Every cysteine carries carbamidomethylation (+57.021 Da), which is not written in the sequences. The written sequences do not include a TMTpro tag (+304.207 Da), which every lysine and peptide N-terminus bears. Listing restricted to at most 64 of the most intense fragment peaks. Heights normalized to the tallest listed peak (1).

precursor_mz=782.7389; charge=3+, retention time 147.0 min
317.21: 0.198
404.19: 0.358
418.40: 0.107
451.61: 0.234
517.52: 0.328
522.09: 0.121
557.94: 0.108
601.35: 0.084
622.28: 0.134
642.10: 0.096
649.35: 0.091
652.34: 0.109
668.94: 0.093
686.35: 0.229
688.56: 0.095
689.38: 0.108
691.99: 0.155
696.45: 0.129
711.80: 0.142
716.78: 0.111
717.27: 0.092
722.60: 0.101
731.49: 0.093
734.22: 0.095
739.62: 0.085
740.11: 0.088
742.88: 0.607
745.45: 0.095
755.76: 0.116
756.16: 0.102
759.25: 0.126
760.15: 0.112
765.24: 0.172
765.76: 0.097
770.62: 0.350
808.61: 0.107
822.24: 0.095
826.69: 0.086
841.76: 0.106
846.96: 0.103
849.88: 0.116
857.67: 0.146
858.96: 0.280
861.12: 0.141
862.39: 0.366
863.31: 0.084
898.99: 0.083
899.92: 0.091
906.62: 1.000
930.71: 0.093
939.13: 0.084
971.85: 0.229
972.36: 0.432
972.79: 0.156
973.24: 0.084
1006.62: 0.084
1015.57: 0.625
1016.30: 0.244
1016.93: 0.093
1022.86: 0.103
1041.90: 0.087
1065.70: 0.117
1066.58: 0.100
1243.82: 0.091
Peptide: MYSVEEAEQLMTLISAAR (90%)
PTMs: only the fixed ones | Elemental formula: C95[13C]7H169N23[15N]2O33S2 | Precursor error: +0.7 ppm | Cleavages seen: 6 of 17 | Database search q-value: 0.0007 | From protein: Protein O-GlcNAcase (Oga, Q9EQQ9) | Organism: Mus musculus | Order not shown by the fragments: M1-E6, A7-L10, A16-R18
Assignments:
ion	m/z
y3	317.21
y4	404.19
y7	731.49
y8	862.39
y12 2+	652.34
b10 2+	742.88
b11 2+	808.61
b12 2+	858.96
b14 2+	972.36
b15 2+	1015.57
b12-H2O 2+	849.88
b13-H2O 2+	906.62
b15-H2O 2+	1006.62
b3 or b9 2+	686.35
y8 13C	863.31

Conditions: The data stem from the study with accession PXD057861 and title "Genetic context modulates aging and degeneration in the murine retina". The specimen is from Mus musculus. Proteomics part of a multi-omics study of retinal aging across nine genetically diverse mouse strains (C57BL/6J, 129S1/SvImJ, NZO/HlLtJ, WSB/EiJ, CAST/EiJ, PWK/PhJ, NOD/ShiLtJ, A/J, BALB/cJ) at 4, 12 and 18+ months in both sexes. Retinal samples were randomized into TMTpro 16-plex multiplexes with a pooled carrier channel, so each run mixes strains and ages. Experimental condition: material: retina; mixed conditions: nine mouse strains at 4, 12 and 18 months, both sexes, plus pooled carrier channel. The peptides result from digestion with trypsin. Spectra were recorded on Orbitrap Eclipse using CID fragmentation. MS2 resolution: low (0.5 m/z tolerance).